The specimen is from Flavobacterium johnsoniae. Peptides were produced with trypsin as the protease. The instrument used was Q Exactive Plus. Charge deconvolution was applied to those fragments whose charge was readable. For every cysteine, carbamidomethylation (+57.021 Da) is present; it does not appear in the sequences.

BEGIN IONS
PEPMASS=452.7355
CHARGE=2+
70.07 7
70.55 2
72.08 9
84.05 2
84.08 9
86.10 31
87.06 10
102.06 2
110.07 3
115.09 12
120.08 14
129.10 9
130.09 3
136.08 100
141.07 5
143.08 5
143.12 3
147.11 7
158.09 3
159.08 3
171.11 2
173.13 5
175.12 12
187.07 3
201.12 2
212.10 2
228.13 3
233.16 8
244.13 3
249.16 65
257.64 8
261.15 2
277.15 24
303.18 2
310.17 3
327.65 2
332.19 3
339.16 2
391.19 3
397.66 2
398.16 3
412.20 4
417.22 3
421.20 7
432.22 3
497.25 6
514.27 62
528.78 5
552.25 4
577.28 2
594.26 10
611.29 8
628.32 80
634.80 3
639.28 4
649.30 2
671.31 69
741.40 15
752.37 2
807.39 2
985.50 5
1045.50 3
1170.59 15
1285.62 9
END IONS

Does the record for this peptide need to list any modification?
No, none.

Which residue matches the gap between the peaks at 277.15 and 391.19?
The difference is 114.04, which corresponds to asparagine (N), residue mass 114.04.

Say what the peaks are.
175.12 y1+
303.18 y2+
417.22 y3+
514.27 y4+
257.64 y4++
628.32 y5+
741.40 y6+
277.15 b2+
391.19 b3+
158.09 y1-NH3+
497.25 y4-NH3+
611.29 y5-NH3+
249.16 a2+
212.10 internal NP
228.13 internal LN
70.07 imm(P)
84.05 imm(Q-NH3)
86.10 imm(L/I)
87.06 imm(N)
136.08 imm(Y)

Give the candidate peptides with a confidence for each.
1) YLNPNQR [99%]